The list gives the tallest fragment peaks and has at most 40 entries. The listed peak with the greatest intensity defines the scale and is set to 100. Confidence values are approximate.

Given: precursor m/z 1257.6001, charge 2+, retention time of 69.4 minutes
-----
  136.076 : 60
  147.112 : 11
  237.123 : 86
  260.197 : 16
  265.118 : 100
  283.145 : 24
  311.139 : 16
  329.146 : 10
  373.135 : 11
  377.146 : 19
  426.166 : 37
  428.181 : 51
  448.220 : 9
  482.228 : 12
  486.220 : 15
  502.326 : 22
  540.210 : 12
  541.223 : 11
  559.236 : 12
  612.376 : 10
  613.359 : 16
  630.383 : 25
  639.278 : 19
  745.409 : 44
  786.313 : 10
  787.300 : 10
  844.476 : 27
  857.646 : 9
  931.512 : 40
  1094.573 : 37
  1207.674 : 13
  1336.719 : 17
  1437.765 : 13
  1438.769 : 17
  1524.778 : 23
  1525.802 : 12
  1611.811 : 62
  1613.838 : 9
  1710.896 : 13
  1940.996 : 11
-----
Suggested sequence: TYYFDNVSSTELYSVDQELLK (confident)
Molecular formula: C114H168N24O40 | Calculated mass: 2513.1850 Da | Source protein: La-related protein 1 (LARP1, Q6PKG0) | Residues whose order the peaks leave open: T1-Y2, F4-N6, T10-L12, E18-L19
Peak assignments: 147.11 y1 | 260.20 y2 | 502.33 y4 | 630.38 y5 | 745.41 y6 | 844.48 y7 | 931.51 y8 | 1094.57 y9 | 1437.77 y12 | 1524.78 y13 | 1611.81 y14 | 1710.90 y15 | 265.12 b2 | 428.18 b3 | 612.38 y5-H2O | 613.36 y5-NH3 | 786.31 b6-H2O | 787.30 b6-NH3 | 237.12 a2 | 283.15 int(YF-CO) | 311.14 int(YF) | 329.15 int(DNV) | 373.14 int(DQE) | 377.15 int(FDN) | 426.17 int(YFD) | 486.22 int(DQEL) | 540.21 int(YFDN) | 136.08 imm(Y) | 1438.77 y12 M+1

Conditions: Source species: Homo sapiens. MS2 fragmentation method: HCD.